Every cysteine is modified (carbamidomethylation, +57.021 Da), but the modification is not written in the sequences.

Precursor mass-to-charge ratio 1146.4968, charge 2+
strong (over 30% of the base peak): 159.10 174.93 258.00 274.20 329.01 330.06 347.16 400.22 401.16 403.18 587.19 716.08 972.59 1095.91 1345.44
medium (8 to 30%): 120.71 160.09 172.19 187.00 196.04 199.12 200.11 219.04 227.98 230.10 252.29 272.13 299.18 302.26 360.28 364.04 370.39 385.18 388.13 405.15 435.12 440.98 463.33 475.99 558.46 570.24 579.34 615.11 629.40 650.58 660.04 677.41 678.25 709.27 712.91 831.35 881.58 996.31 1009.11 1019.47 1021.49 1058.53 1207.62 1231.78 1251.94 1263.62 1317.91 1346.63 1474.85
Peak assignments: {"174.93": "y1", "274.20": "y2", "403.18": "y3", "881.58": "y7", "996.31": "y8", "1345.44": "y10", "200.11": "b2", "347.16": "b3", "385.18": "y3-H2O", "329.01": "b3-H2O", "330.06": "b3-NH3", "400.22": "b4-H2O", "587.19": "b5-NH3", "172.19": "a2", "159.10": "immonium W", "1346.63": "y10 iso1"}
Candidate sequences:
#1 QAFAWVDEWYDMTMDEVR (prob. 0.90)
Modifications: none | Elemental formula: C103H142N24O32S2 | Theoretical neutral mass: 2290.9663 Da | Mass error: +5.5 ppm | Backbone bonds with an ion: 8 of 17 | Measured neutral mass: 2290.979 Da | Order not shown by the fragments: Q1-A2, A4-E8, W9-Y10, M12-D15

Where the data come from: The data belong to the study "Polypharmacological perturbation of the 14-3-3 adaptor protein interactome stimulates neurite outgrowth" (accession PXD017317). Sample organism: Rattus norvegicus. Sample conditions: material: cortical neuron lysate; time: 7 days in vitro; extract: GST-14-3-3 epsilon pull-down. enzyme=trypsin. MS used: Orbitrap Fusion. Expect fragment mass errors of up to 0.5 m/z.